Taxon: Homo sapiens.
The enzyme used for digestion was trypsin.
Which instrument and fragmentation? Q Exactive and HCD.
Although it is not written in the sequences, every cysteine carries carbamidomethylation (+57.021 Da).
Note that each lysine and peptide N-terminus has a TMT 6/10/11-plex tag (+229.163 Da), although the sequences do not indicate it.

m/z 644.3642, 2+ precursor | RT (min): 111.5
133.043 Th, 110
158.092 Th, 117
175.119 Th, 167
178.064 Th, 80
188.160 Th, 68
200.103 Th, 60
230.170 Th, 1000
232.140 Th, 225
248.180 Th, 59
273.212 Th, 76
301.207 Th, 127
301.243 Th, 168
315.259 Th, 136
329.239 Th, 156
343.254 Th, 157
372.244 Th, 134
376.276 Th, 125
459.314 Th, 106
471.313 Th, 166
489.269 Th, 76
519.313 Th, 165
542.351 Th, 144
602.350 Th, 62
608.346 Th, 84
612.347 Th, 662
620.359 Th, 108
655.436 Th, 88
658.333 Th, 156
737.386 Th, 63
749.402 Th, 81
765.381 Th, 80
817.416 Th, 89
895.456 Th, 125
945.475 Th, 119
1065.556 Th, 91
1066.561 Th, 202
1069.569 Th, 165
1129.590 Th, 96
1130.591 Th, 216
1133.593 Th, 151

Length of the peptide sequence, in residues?
Residue count: 10.

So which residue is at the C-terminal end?
Arginine, written R.

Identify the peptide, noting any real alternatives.
LQALTGNEGR (confident, 99%)

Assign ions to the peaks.
230.170 → whole tag
232.140 → y2
175.119 → y1
471.313 → b2
343.254 → b1
542.351 → b3
315.259 → a1
945.475 → y9
158.092 → y1-NH3
817.416 → y8
655.436 → b4

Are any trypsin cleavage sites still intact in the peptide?
Missed sites: 0.